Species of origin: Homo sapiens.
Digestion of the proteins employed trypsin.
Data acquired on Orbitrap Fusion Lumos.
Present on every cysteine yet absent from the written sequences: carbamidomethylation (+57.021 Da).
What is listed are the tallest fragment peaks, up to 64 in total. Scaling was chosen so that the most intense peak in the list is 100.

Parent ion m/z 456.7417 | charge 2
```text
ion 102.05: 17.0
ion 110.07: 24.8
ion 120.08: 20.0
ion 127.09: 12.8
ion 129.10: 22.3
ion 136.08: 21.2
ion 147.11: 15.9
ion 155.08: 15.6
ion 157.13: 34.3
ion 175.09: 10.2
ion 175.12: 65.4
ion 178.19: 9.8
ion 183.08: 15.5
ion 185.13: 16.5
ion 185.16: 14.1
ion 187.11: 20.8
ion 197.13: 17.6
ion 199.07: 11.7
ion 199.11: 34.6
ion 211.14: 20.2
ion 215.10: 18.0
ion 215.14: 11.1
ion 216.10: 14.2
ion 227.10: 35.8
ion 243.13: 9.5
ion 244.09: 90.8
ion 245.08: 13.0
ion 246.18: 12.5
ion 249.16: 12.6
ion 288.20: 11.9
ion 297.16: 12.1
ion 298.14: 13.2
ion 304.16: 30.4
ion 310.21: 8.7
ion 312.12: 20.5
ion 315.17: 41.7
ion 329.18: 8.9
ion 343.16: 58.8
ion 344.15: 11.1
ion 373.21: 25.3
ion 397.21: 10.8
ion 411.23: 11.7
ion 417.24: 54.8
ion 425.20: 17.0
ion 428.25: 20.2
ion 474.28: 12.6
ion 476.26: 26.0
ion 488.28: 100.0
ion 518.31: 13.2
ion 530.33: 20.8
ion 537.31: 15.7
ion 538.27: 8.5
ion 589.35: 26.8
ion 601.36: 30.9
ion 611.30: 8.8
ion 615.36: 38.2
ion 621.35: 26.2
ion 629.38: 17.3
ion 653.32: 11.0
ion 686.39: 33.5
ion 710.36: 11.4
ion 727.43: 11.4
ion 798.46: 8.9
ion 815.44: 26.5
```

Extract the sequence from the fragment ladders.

The neutral mass is 911.469 Da for the 2+ precursor at m/z 456.7417.

Reading the y ions from the C-terminus, with water plus a proton (19.018) as the start:
y1 175.12: +156.10 = R
y2 304.16: +129.04 = E
y3 417.24: +113.08 = L/I
y4 488.28: +71.04 = A
y5 601.36: +113.08 = L/I
MH+ minus the last y ion: 311.12 = a stretch of undetermined residues

Stepping through the b ions from the N-terminus, beginning from a proton (1.007):
b? 183.08: +182.07 = a stretch of undetermined residues
b? 312.12: +129.04 = E
b? 425.20: +113.08 = L/I

Partial sequence: <182.07>ELALER. L stands for leucine or isoleucine, which have the same mass.

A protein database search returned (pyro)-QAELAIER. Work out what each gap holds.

182.07 = (pyro)-QA (calculated 182.069)
The whole peptide comes to 911.471 Da, against 911.469 measured.

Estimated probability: 0.99
Assignments: 175.12 y1 +R, 304.16 y2 +E, 417.24 y3 +I, 488.28 y4 +A, 601.36 y5 +L, 183.08 b2 +(pyro)-QA, 312.12 b3 +E, 425.20 b4 +L, 155.08 a2, 397.21 a4, 102.05 immonium E